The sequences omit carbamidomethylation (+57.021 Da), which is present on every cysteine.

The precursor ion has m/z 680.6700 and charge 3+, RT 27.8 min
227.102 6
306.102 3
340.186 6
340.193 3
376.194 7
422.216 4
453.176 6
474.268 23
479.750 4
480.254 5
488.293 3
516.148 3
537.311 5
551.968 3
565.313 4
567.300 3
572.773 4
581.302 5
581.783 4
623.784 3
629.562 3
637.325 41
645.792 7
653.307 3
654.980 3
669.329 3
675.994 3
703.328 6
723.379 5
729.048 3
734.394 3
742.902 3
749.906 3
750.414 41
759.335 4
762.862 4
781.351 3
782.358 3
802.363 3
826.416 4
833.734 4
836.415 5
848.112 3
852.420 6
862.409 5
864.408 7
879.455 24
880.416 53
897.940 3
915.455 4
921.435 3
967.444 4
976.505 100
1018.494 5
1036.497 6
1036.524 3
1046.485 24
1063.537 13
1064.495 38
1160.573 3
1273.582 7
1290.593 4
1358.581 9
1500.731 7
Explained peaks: 227.102 [internal EP], 340.186 [internal PEL], 376.194 [b_7^2], 422.216 [internal LNHG], 474.268 [y_4], 479.750 [y_8-H2O^2], 480.254 [y_8-NH3^2], 537.311 [a_5], 565.313 [b_5], 572.773 [b_11-NH3^2], 637.325 [y_5], 645.792 [b_12^2], 703.328 [internal PELYAE], 750.414 [y_6], 852.420 [a_8], 862.409 [b_8-H2O], 879.455 [y_7], 880.416 [b_8], 976.505 [y_8], 1036.497 [a_10], 1046.485 [b_10-H2O], 1063.537 [y_9], 1064.495 [b_10], 1160.573 [y_10], 1273.582 [b_12-NH3], 1290.593 [b_12]
Peptide: VTLNHGEEPSPELYAEVR
Reliability: very strong, 99%
Lower-ranked matches: none
Mods: none; Chemical formula: C89H138N24O31; Share of listed intensity explained: 76%; Protein match: Acetyl-coenzyme A synthetase (acs, Q8X5T5); Taxon: Escherichia coli; Neutral mass: 2038.988 Da; Peptide ends: one end was not made by the enzyme; Order taken from the database: V1-H5, G6-E7, A15-R18

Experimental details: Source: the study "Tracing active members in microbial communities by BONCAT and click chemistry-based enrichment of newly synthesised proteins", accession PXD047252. Organisms in this study: Saccharomyces cerevisiae and Escherichia coli str. K-12 substr. W3110. Sample details: extract: newly synthesised protein eluate (amino acid-blocked streptavidin beads). The digest was prepared with trypsin. Acquired on Bruker Daltonics timsTOF series.